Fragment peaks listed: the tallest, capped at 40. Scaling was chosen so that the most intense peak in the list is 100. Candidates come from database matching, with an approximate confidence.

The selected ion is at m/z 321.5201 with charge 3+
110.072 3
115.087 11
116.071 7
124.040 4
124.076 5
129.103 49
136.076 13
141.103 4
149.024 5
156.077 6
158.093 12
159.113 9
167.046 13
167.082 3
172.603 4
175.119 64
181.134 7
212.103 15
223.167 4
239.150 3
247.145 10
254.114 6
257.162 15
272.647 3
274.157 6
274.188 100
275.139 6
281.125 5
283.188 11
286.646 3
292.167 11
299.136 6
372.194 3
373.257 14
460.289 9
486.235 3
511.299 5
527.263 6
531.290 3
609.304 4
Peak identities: [(175.119, "y1 +R"), (274.188, "y2 +V"), (373.257, "y3 +V"), (460.289, "y4 +S"), (292.167, "b2 +KY"), (158.093, "y1-NH3"), (257.162, "y2-NH3"), (274.157, "b2-H2O"), (275.139, "b2-NH3"), (372.194, "b3-NH3"), (486.235, "b4-NH3"), (286.646, "b5-H2O++"), (212.103, "int. PN"), (281.125, "int. PNS-H2O"), (299.136, "int. PNS"), (136.076, "Imm-Y")]
Match: KYPNSVVR
Match confidence: confident, 99%
Other contenders: n/a
Mods: none
Chemical formula: C43H71N13O12
Precursor mass error: +4.1 ppm
Explained intensity: 61%
Bonds covered: 5 of 7
From protein: CheR methyltransferase, SAM binding domain protein (cheR, A0A0B7GXL6)
Protein positions: 312-319
Neutral mass: 961.538 Da

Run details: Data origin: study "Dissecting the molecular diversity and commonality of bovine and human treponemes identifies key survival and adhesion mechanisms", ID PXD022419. Sample details: material: cell pellet. The protein sample was treated with trypsin for digestion. The measurements were made on Q Exactive.